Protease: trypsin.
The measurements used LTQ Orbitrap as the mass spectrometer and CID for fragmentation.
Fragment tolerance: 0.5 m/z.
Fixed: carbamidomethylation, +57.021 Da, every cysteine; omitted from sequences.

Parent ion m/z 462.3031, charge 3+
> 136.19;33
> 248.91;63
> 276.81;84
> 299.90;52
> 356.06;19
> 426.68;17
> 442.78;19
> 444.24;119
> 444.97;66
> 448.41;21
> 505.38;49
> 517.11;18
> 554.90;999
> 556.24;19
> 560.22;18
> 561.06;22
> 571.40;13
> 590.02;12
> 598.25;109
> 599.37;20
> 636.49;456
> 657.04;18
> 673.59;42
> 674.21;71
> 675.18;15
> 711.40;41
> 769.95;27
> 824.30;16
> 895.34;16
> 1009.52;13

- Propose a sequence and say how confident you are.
  IYVNALLPLIKK
Assignment confidence: 0.99
Not ruled out: none

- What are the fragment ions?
  y10(2+) = 554.90; y11(2+) = 636.49; y5 = 598.25; b2 = 276.81; b6 = 674.21; a2 = 248.91; y5(2+) = 299.90; y9(2+) = 505.38; y6 = 711.40; b5 = 561.06; y8(2+) = 448.41; y5 isotope = 599.37; b6 isotope = 675.18; y9 = 1009.52

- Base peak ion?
  The peak at m/z 554.90 is the ion y10(2+), which here means the last 10 residues (VNALLPLIKK), charge 2+.